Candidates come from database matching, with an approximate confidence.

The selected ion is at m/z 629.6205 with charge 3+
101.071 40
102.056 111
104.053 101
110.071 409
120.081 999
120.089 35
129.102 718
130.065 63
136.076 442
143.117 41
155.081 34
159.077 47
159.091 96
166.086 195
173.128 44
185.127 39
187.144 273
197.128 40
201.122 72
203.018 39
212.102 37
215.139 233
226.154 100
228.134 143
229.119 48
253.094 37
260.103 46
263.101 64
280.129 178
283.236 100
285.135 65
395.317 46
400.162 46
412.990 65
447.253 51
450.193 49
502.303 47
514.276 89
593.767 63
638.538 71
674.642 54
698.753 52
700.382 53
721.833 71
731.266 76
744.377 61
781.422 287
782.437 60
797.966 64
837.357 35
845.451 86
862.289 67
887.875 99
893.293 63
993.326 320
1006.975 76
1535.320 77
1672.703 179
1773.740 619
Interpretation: ITDDFHDMMPKYLNF
Match probability: 0.90
Alternatives: nothing close
PTMs: none
Calculated mass: 1885.8379 Da
Bond coverage: 5 of 14
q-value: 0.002
Species: Mus musculus
Fragment ions: 166.086 is y1 | 280.129 is y2 | 781.422 is y6 | 721.833 is y11(2+) | 1672.703 is y13 | 215.139 is b2 | 263.101 is y2-NH3 | 197.128 is b2-H2O | 187.144 is a2 | 226.154 is internal-PK | 228.134 is internal-LN | 253.094 is internal-HD | 285.135 is internal-FH | 400.162 is internal-DFH | 502.303 is internal-PKYL | 104.053 is Imm-M | 110.071 is Imm-H | 120.081 is Imm-F | 136.076 is Imm-Y

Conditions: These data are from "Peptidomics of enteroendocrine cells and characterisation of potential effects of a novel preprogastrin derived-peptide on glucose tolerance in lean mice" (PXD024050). Taxonomy: Mus musculus. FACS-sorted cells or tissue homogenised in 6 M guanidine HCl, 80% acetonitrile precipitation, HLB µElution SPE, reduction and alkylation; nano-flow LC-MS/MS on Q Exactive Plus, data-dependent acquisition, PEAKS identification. Enzyme: none (no digestion step).